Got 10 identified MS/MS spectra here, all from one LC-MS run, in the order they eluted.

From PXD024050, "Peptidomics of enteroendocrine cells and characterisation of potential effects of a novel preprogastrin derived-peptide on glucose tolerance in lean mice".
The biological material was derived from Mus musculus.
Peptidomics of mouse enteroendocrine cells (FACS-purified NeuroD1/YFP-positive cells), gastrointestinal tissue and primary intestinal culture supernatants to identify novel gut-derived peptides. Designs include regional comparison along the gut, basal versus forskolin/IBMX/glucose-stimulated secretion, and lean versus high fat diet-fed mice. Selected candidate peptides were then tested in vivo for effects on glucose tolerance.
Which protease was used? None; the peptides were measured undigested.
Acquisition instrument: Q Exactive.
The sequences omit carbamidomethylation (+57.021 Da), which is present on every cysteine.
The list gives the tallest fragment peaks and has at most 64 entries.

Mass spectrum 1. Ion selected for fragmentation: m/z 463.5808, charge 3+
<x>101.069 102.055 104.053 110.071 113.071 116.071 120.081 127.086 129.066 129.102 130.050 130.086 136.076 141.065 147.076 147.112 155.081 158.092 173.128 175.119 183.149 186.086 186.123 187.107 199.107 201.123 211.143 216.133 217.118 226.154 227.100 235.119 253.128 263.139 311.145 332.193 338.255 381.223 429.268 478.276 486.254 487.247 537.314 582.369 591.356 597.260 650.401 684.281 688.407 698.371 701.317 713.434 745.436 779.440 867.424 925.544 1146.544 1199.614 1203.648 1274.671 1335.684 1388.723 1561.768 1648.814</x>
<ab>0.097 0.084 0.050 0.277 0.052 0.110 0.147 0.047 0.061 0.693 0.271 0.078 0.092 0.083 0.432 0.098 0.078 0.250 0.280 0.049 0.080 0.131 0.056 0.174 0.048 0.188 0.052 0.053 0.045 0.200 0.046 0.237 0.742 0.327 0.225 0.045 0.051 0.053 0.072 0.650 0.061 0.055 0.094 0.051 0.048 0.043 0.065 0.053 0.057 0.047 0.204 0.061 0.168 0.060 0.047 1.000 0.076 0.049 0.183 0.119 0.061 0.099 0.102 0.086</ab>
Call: NASKQDGPLPKPH
Confidence: 99%
Assigned peaks: y2 253.128, y3 381.223, y4 478.276, y5 591.356, y6 688.407, y7 745.436, y11 1203.648, y12 1274.671, b2 186.086, b7 701.317, y2-H2O 235.119, y9-NH3^2 486.254, b7-NH3 684.281, a2 158.092, prec 1388.723, Imm-Q 101.069, Imm-H 110.071

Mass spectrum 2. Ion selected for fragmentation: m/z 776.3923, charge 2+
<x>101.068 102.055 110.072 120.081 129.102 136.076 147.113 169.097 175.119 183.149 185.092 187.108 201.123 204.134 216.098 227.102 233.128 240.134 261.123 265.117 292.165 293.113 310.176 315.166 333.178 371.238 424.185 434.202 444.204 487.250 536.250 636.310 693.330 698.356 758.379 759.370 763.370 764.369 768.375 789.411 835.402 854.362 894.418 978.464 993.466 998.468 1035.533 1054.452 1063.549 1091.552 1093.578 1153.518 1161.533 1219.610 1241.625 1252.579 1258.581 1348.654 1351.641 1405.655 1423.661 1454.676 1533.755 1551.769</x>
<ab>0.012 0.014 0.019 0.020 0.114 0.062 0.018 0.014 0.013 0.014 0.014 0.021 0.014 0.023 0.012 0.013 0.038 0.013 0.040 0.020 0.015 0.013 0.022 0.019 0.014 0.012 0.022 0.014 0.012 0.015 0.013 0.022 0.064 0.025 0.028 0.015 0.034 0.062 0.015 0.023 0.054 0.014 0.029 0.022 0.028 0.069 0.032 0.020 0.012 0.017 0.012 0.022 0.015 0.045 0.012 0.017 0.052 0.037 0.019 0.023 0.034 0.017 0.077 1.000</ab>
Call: KRDFTDSQLQEGK
Confidence: 90%
Assigned peaks: y1 147.113, y2 204.134, y3 333.178, y7 789.411, y12 1423.661, b6 763.370, b8 978.464, b9 1091.552, b10 1219.610, b11 1348.654, b12 1405.655, y1-H2O 129.102, y2-NH3 187.108, y3-H2O 315.166, y4-NH3 444.204, a9 1063.549, prec 1551.769, Imm-E 102.055, Imm-F 120.081

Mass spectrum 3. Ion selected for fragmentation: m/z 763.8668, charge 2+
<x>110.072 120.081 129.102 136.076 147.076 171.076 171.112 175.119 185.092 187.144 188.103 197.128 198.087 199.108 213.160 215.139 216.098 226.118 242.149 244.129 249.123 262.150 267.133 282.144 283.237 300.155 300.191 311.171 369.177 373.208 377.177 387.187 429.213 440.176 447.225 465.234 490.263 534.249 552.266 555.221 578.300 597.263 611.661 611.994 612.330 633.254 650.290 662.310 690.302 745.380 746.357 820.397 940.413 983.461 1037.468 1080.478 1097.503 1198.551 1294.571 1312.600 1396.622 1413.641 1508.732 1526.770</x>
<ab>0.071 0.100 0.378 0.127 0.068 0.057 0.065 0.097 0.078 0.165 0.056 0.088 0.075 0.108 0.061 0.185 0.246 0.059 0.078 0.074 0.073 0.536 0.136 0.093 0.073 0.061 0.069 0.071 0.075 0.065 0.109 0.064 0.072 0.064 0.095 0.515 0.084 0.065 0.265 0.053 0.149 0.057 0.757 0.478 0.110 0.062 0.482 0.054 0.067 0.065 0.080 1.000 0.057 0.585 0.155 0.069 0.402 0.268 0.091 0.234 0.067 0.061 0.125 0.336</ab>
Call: ITNTNYGICLDSR
Confidence: 99%
Assigned peaks: y1 175.119, y2 262.150, y3 377.177, y4 490.263, y5 650.290, y7 820.397, y8 983.461, y9 1097.503, y10 1198.551, y11 1312.600, y12 1413.641, b2 215.139, b9 1037.468, y9-NH3 1080.478, y12-NH3 1396.622, b2-H2O 197.128, b3-H2O 311.171, b6-NH3 690.302, a2 187.144, int GI 171.112, int TN-CO 188.103, int TN-H2O 198.087, int TN 216.098, Imm-Y 136.076

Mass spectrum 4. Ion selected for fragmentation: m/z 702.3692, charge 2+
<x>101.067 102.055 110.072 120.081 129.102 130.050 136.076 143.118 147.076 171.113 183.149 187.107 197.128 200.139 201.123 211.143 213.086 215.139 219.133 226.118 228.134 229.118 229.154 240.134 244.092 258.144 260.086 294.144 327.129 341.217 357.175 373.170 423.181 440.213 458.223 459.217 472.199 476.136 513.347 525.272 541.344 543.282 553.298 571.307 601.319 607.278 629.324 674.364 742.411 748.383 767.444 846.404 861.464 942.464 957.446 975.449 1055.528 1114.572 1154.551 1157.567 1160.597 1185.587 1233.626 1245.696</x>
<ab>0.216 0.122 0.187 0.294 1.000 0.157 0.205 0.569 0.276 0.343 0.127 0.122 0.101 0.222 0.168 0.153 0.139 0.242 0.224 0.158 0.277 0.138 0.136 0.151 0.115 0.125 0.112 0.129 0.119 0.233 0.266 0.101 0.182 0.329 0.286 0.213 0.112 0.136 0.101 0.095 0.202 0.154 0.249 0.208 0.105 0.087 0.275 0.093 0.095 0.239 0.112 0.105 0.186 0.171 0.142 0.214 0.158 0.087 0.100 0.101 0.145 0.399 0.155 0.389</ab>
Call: AVSDGLLSGNEKIT
Confidence: 90%
Assigned peaks: y7 748.383, y8 861.464, y12 1233.626, b2 171.113, b3 258.144, b4 373.170, y1-H2O 102.055, y2-H2O 215.139, b3-H2O 240.134, a2 143.118, int SDG 260.086

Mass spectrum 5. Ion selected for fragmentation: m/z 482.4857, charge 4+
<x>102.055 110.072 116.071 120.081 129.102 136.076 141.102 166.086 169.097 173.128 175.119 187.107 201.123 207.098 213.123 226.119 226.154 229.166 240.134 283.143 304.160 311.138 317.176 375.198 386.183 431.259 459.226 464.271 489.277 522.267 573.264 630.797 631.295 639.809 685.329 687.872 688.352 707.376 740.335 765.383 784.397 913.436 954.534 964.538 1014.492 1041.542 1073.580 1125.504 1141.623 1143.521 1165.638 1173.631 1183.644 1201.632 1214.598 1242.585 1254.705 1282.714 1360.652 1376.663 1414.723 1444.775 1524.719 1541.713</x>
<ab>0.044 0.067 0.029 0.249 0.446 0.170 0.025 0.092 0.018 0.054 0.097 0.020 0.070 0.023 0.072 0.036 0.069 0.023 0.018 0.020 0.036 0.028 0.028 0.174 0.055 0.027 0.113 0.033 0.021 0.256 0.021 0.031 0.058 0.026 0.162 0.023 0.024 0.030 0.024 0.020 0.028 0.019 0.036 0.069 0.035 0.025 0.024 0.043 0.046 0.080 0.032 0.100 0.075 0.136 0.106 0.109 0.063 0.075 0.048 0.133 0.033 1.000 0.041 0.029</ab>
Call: PKCPKCDKEVYFAER
Confidence: 98%
Assigned peaks: y1 175.119, y2 304.160, y3 375.198, y4 522.267, y5 685.329, y6 784.397, y7 913.436, y8 1041.542, y12 1541.713, b2 226.154, b3 386.183, b8 1014.492, b9 1143.521, b10 1242.585, y12-NH3 1524.719, b9-H2O 1125.504, a10 1214.598, Imm-E 102.055, Imm-F 120.081, Imm-Y 136.076

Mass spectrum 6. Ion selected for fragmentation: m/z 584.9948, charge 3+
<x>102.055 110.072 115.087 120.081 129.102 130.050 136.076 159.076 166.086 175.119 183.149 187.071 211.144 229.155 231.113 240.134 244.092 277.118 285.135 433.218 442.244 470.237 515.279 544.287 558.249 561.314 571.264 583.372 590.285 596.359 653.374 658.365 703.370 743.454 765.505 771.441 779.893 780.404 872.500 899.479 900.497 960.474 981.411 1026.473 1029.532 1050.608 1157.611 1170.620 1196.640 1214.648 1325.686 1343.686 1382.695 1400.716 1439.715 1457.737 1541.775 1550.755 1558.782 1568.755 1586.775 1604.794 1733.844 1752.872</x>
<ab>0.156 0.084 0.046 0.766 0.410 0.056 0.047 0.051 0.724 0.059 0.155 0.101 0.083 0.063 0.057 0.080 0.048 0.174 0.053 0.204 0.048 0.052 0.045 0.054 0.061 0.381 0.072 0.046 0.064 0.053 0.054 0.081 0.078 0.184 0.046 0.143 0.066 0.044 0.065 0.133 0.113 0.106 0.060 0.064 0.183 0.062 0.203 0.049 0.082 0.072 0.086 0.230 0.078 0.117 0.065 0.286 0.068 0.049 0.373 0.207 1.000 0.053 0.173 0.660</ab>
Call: RQKVAPLGAELQESAR
Confidence: 90%
Assigned peaks: y1 175.119, y5 590.285, y6 703.370, y9 960.474, y11 1170.620, b5 583.372, b10 1050.608, Imm-E 102.055
Probable co-eluting peptide: RFEKPLEEKGEGGEF, 3+, precursor 584.63. Ions: y1 166.086, b3 433.218, b4 561.314, b5 658.365, b7 900.497, y9 981.411, b8 1029.532, b10 1214.648, b11 1343.686, b12 1400.716, b13 1457.737, b14 1586.775

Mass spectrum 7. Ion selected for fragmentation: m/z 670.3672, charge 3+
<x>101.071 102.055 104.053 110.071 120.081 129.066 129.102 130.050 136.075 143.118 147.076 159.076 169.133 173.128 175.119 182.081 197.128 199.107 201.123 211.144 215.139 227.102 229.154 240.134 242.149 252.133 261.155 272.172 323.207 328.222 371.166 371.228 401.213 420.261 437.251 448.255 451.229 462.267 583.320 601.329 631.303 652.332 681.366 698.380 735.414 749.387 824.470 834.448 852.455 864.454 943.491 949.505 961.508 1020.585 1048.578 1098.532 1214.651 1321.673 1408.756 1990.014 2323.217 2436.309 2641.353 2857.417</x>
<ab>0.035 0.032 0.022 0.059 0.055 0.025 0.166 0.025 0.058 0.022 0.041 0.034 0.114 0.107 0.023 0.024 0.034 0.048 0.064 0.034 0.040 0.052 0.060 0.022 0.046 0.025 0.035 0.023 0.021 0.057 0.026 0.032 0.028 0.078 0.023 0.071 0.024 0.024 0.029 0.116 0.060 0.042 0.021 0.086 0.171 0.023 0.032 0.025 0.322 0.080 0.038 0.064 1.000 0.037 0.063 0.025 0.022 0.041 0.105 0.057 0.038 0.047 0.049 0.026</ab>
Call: SLGKGSAPPGPVPEGQIRVY
Confidence: 99%
Assigned peaks: y1 182.081, y3 437.251, y6 735.414, y7 864.454, y8 961.508, y11 1214.651, y13 1408.756, b2 201.123, b7 601.329, b8 698.380, b10 852.455, b11 949.505, b12 1048.578, y8-H2O 943.491, b3-H2O 240.134, b7-H2O 583.320, b10-H2O 834.448, a2 173.128, a12 1020.585, int SA 159.076, int PV-CO 169.133, int PV 197.128, int PE-CO 199.107, int PE 227.102, int QI 242.149, int PPG 252.133, int PPGPV 448.255, int PEGQIR 681.366, Imm-Q 101.071, Imm-E 102.055, Imm-Y 136.075

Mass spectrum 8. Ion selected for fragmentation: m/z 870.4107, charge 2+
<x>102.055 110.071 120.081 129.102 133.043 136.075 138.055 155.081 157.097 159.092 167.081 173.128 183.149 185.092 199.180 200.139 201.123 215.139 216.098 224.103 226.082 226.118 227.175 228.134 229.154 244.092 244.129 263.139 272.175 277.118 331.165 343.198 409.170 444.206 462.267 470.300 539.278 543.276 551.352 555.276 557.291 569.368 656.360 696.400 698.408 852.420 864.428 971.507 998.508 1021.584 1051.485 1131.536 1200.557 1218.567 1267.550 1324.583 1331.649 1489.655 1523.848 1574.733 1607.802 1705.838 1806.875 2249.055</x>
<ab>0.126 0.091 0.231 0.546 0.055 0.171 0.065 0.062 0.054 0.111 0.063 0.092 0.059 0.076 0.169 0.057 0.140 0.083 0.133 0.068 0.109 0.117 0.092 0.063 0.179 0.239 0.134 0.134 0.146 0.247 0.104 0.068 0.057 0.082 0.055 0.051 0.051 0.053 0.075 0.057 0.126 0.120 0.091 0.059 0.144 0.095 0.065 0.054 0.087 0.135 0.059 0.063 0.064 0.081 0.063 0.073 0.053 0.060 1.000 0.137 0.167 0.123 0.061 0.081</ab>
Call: ILDKVEGDTCSLNEF
Confidence: 99%
Assigned peaks: y3 409.170, b2 227.175, b4 470.300, b5 569.368, b6 698.408, b9 971.507, b10 1131.536, b11 1218.567, b12 1331.649, b14 1574.733, y2-H2O 277.118, b5-H2O 551.352, b11-H2O 1200.557, a2 199.180, int DKV 343.198, int SLNE 444.206, Imm-E 102.055, Imm-F 120.081, Imm-C(cam) 133.043

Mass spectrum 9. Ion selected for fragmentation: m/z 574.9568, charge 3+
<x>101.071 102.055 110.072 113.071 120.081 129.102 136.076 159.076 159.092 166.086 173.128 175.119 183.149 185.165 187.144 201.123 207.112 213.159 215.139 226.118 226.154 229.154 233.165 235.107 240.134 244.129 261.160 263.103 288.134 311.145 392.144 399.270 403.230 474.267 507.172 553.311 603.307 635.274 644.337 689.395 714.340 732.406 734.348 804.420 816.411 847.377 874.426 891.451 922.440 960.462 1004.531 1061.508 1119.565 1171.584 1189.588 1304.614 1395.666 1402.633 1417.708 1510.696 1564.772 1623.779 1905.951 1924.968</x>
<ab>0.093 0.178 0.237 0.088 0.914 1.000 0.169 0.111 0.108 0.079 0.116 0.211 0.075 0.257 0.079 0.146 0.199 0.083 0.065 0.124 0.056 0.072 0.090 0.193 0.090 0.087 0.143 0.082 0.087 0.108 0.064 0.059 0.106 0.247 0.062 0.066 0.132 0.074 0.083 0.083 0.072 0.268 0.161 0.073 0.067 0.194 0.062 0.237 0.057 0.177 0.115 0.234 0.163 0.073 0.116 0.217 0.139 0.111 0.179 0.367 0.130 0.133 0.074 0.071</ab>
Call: ASFLDKTLDEEALDR
Confidence: 99%
Assigned peaks: y1 175.119, y3 403.230, y4 474.267, y5 603.307, y7 847.377, y8 960.462, y9 1061.508, y10 1189.588, y11 1304.614, y12 1417.708, y13 1564.772, b2 159.076, y6-H2O 714.340, y10-H2O 1171.584, b3-H2O 288.134, b6-H2O 644.337, Imm-E 102.055, Imm-F 120.081

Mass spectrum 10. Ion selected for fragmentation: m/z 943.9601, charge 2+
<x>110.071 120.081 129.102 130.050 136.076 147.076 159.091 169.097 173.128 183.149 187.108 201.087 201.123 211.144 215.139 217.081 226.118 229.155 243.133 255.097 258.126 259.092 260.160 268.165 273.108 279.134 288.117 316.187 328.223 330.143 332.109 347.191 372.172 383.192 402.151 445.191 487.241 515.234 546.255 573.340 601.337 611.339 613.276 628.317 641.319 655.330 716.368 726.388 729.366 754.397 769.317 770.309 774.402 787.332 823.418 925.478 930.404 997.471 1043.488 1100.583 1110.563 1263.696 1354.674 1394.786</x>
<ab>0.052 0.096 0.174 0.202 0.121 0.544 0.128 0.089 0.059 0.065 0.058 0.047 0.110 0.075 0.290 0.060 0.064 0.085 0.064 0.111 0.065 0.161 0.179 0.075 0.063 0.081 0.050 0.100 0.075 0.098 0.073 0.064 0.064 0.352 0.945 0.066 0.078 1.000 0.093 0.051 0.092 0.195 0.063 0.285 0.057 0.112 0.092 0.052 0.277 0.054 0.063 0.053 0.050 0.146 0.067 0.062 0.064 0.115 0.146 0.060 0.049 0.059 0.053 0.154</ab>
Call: AWGQESGAPILTDDVSLQ
Confidence: 90%
Assigned peaks: y1 147.076, y2 260.160, y3 347.191, y10 1100.583, b2 258.126, b8 787.332, b10 997.471, b11 1110.563, y1-NH3 130.050, y2-NH3 243.133, b8-H2O 769.317, b8-NH3 770.309, int GAP 226.118, int ILT 328.223, int TDD 332.109, int LTDD 445.191, int PILTDD 655.330, Imm-W 159.091